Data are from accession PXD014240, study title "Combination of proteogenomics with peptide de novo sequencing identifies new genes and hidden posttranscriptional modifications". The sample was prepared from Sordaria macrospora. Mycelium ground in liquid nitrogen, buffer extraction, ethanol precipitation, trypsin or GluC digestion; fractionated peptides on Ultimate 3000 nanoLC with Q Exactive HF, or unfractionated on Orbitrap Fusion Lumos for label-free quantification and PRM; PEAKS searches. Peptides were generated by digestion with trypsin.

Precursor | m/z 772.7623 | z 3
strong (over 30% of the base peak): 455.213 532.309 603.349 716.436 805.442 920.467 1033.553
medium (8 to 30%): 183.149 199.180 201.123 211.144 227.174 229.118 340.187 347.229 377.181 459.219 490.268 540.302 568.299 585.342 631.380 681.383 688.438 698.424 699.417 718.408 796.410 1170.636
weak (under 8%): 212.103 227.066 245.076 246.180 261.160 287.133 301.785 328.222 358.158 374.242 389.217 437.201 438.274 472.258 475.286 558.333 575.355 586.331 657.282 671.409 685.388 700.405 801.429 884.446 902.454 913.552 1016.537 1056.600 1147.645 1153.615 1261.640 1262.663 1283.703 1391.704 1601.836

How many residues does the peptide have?
Length: 21 residues.

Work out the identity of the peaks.
- int(IP-CO), 183.15
- a2, 199.18
- int(TV), 201.12
- int(IP), 211.14
- int(ED-H2O), 227.07
- b2, 227.17
- int(DI), 229.12
- int(ED), 245.08
- y2, 246.18
- int(FI), 261.16
- int(GQT), 287.13
- b3, 328.22
- int(PLE), 340.19
- y3, 347.23
- int(LED), 358.16
- int(TQF), 377.18
- int(QFI), 389.22
- b4-H2O, 438.27
- int(PLED), 455.21
- y4, 475.29
- int(LTQF), 490.27
- y5, 532.31
- int(PLEDI), 568.30
- a5, 575.36
- b5-H2O, 585.34
- b5, 603.35
- y6, 631.38
- int(PLEDIL), 681.38
- a6, 688.44
- b6-H2O, 698.42
- y7-H2O, 700.41
- b6, 716.44
- y7, 718.41
- y8, 805.44
- y9-H2O, 902.45
- y9, 920.47
- y10-NH3, 1016.54
- y10, 1033.55
- b10-NH3, 1153.62
- b10, 1170.64

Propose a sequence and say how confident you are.
LLTQFIPLEDILDSSVGQTVK
Confidence: almost certain, 99%

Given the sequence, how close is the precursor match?
The expected m/z is 772.7614, making the error +1.1 ppm.